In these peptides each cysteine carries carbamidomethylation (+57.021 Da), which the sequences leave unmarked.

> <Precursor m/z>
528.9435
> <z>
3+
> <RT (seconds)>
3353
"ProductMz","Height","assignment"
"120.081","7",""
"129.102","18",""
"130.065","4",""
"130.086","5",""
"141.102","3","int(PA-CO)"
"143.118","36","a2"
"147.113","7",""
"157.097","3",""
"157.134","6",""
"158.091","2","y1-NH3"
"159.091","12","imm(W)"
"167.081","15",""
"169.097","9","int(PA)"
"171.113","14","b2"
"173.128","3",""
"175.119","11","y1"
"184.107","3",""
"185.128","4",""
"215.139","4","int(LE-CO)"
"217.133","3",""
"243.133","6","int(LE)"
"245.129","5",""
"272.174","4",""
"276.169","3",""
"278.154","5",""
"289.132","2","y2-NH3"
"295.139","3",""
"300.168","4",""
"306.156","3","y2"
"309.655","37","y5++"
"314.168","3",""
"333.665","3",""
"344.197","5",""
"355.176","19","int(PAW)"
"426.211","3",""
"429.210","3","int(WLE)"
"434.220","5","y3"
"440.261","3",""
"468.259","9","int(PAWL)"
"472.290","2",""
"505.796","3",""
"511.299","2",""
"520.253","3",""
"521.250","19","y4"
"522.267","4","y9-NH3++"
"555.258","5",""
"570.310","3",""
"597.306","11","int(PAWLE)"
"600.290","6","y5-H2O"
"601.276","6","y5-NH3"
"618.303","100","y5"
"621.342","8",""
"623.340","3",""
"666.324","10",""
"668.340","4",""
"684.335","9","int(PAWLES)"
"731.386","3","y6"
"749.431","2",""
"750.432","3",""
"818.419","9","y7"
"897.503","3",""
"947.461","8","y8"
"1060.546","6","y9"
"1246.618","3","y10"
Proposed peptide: AVPAWLESIPSQMR
Match probability: 0.99
Modified residues: none; Chemical formula: C71H113N19O20S; Precursor mass error: -2.7 ppm; Explained intensity: 69%; Bonds covered: 11 of 13; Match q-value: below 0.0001; Protein match: Small ribosomal subunit protein uS4 (rpsD, Q0RRP4); Neutral mass: 1583.809 Da; Residues the ladder does not order: A1-V2, P3-A4

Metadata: Organism(s): Frankia alni ACN14a. The sample: strain: ACN14a. The digestion used trypsin. Which instrument? Q Exactive.